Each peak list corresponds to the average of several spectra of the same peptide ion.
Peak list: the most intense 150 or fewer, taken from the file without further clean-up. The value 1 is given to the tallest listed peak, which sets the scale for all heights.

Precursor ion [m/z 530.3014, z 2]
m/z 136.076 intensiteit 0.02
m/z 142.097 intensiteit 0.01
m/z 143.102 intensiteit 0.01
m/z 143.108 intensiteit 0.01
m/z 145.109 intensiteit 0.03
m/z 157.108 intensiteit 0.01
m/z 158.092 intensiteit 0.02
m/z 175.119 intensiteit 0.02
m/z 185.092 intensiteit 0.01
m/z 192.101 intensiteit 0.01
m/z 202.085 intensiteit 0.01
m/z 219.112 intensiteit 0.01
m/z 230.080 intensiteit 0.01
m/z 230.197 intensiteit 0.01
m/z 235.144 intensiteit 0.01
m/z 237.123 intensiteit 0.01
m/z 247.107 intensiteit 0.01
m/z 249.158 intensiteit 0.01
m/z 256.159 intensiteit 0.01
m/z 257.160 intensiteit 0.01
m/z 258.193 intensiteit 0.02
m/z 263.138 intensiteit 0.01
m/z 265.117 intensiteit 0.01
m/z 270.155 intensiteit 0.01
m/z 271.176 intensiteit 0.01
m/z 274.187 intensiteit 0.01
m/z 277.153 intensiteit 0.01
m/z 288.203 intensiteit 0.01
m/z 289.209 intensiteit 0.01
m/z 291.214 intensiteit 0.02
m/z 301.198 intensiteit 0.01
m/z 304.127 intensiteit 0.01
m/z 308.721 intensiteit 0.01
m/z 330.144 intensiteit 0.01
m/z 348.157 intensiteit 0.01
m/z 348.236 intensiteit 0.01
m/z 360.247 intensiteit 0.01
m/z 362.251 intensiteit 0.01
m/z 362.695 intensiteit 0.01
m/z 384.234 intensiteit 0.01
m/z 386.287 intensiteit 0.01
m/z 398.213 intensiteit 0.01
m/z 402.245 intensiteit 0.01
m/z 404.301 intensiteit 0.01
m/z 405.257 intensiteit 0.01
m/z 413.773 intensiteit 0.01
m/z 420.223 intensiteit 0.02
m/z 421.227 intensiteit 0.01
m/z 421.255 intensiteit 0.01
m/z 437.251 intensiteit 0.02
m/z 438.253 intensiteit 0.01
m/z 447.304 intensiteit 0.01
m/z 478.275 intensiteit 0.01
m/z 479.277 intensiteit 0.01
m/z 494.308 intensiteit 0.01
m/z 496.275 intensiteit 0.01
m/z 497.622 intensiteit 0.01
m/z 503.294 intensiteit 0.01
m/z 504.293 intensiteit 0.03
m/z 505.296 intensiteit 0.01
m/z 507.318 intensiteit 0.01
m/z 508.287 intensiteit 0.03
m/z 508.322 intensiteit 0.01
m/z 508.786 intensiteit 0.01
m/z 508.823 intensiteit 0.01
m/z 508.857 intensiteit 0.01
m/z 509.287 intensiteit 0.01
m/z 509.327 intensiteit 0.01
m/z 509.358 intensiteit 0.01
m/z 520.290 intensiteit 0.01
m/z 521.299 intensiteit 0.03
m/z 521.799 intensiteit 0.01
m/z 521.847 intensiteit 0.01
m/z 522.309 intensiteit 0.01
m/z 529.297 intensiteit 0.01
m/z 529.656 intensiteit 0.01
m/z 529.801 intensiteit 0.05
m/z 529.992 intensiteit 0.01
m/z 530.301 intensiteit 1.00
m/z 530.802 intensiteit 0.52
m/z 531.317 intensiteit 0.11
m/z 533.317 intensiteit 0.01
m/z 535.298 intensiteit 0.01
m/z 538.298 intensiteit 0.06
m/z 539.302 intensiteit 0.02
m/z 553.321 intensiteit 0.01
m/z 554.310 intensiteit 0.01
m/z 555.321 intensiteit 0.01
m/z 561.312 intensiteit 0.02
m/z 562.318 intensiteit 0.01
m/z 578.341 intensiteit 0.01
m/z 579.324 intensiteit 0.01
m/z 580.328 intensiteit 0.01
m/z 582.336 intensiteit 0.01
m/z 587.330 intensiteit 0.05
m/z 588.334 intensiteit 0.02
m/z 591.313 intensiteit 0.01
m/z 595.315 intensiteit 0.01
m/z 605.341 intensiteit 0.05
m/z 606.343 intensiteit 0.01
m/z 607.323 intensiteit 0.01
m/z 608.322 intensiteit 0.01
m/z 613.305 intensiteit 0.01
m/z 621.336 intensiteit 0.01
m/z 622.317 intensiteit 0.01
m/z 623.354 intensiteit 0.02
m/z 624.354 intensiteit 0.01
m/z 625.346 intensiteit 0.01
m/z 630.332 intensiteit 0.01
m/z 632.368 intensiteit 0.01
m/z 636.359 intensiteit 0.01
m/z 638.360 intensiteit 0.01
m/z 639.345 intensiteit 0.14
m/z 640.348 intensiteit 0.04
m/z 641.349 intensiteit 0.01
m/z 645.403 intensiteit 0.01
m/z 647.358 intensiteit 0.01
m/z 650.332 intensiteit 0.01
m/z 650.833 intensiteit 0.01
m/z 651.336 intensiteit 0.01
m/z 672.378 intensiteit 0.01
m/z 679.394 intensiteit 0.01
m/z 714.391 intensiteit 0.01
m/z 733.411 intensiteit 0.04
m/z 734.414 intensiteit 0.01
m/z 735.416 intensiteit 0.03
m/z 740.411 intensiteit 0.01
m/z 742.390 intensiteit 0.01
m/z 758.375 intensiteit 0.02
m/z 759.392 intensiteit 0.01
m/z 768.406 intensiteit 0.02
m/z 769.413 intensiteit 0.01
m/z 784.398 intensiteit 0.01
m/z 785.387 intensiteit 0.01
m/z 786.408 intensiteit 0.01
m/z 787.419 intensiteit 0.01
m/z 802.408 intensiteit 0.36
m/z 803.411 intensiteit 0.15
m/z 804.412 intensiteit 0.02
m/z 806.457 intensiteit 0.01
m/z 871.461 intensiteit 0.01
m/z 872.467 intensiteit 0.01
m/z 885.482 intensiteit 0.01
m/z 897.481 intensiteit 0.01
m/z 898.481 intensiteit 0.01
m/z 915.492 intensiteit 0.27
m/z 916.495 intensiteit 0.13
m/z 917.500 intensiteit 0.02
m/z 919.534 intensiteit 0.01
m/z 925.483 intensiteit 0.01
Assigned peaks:
| m/z | ion |
|---|---|
| 530.301 | parent^2 |
| 530.802 | parent^2+i |
| 802.408 | y6 |
| 803.411 | y6+i |
| 639.345 | y5 |
| 538.298 | y4 |
| 605.341 | b4-H2O |
| 640.348 | y5+i |
| 145.109 | tag ion |
| 504.293 | b3-H2O |
| 521.299 | parent-H2O^2 |
| 768.406 | b5-H2O |
| 136.076 | Imm-Y |
| 437.251 | y3 |
| 158.092 | y1-NH3 |
| 804.412 | y6+2i |
| 175.119 | y1 |
| 623.354 | b4 |
| 539.302 | y4+i |
| 258.193 | b1 |
| 420.223 | y3-NH3 |
| 521.799 | parent-H2O^2+i |
| 606.343 | b4-H2O+i |
| 785.387 | y6-NH3 |
| 784.398 | y6-H2O |
| 247.107 | internal YT-H2O |
| 522.309 | b3 |
| 769.413 | b5-H2O+i |
| 237.123 | internal YT-CO |
| 235.144 | internal YV-CO |
| 505.296 | b3-H2O+i |
| 786.408 | b5 |
| 622.317 | y5-NH3 |
| 230.197 | a1 |
| 621.336 | y5-H2O |
| 885.482 | b6 |
| 274.187 | y2 |
| 265.117 | internal YT |
| 421.255 | b2 |
| 641.349 | y5+2i |
| 787.419 | b5+i |
| 624.354 | b4+i |
| 257.160 | y2-NH3 |
| 263.138 | internal YV |
| 494.308 | a3 |
| 520.290 | y4-H2O |
| 157.108 | y1-H2O |
| 438.253 | y3+i |
| 421.227 | y3-NH3+i |
Candidates, best first: {"[+144.1021]-IYTTYVR": 0.99}
PTMs: an iTRAQ 4-plex tag on the N-terminus | Elemental formula: C47[13C]3H78N11[15N]O13 | Stretches of unproven order: none

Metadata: Derived from Plasmodium falciparum. Fragmentation method: HCD.